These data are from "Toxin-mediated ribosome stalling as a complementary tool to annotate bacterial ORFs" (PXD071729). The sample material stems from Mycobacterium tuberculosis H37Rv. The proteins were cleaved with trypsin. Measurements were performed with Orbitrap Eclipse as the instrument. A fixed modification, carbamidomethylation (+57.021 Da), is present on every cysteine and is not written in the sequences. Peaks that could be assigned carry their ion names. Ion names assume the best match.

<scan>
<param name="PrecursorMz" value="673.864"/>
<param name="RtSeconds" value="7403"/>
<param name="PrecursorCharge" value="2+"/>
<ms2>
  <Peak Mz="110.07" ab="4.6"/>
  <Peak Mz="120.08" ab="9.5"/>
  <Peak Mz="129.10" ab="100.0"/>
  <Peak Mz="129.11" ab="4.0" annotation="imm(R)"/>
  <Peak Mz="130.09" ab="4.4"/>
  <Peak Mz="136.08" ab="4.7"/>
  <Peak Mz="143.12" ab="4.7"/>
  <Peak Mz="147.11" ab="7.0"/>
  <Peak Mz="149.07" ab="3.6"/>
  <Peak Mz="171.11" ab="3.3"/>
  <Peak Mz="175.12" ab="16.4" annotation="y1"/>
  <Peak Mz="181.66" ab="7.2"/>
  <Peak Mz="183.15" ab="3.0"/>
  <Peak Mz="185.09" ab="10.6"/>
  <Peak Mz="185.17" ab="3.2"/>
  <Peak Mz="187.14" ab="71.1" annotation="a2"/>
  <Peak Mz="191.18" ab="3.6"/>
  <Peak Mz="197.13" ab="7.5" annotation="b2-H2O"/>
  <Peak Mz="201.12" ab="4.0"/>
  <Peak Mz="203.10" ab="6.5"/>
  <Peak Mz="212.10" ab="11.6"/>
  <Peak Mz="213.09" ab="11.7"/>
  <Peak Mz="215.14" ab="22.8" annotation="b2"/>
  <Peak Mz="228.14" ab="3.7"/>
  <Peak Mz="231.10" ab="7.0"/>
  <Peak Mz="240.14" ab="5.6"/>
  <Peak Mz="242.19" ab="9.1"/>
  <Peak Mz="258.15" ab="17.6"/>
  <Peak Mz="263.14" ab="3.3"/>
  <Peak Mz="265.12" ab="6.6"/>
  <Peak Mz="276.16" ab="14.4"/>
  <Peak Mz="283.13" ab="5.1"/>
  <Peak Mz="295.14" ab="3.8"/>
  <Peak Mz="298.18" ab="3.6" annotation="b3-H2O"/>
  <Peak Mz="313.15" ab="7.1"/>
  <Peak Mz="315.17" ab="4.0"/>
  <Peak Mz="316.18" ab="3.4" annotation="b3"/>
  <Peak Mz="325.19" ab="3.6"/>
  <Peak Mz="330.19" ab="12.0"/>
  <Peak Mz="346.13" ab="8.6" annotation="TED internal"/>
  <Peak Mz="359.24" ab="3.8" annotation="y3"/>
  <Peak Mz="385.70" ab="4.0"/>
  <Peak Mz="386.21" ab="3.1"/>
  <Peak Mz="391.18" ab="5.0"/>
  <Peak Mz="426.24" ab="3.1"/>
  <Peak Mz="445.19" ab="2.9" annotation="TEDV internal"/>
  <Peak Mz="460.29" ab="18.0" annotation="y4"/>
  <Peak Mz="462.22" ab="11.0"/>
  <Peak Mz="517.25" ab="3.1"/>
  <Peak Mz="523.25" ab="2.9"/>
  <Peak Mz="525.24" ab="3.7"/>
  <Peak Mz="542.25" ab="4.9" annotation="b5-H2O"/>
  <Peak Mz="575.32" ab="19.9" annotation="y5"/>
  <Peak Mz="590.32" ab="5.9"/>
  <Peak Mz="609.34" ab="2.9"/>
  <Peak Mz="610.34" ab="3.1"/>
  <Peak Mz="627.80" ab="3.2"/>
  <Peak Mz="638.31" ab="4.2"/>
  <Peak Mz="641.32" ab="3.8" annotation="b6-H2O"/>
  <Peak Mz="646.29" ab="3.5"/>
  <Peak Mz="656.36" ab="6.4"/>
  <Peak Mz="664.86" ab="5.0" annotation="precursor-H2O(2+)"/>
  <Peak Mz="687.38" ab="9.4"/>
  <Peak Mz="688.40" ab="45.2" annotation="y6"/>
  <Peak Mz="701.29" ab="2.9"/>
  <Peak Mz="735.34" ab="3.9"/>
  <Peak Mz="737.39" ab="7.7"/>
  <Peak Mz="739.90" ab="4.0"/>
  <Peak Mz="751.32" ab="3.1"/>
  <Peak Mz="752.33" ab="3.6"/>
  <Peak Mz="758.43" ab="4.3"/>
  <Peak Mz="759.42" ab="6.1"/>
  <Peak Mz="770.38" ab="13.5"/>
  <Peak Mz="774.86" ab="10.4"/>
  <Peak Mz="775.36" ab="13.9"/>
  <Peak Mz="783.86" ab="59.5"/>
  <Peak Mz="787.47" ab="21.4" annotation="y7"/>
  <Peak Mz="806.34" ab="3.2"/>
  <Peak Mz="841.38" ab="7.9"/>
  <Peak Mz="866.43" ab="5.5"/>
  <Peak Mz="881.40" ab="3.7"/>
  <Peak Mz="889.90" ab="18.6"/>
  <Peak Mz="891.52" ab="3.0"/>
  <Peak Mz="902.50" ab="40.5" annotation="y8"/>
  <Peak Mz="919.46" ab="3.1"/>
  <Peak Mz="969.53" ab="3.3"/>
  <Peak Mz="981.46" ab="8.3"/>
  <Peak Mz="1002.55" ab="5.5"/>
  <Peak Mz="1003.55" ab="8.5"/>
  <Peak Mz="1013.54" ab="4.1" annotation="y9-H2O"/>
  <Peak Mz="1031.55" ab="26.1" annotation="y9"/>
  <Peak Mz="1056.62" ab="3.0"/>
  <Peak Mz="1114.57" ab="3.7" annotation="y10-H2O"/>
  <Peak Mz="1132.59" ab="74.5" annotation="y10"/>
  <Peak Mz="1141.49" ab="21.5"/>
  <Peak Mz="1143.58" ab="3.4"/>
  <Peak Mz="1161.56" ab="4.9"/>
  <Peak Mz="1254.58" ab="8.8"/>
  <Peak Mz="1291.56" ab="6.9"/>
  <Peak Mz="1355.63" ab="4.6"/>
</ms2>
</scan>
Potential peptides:
- TLTEDVLDTLAR, probability 0.99
From protein: Uncharacterized protein (Rv3196A, L7N668)
Residues: 39-50
Species: Mycobacterium tuberculosis
Observed mass: 1345.713 Da
Order not fixed by the main ion series: T1-L2, L10-A11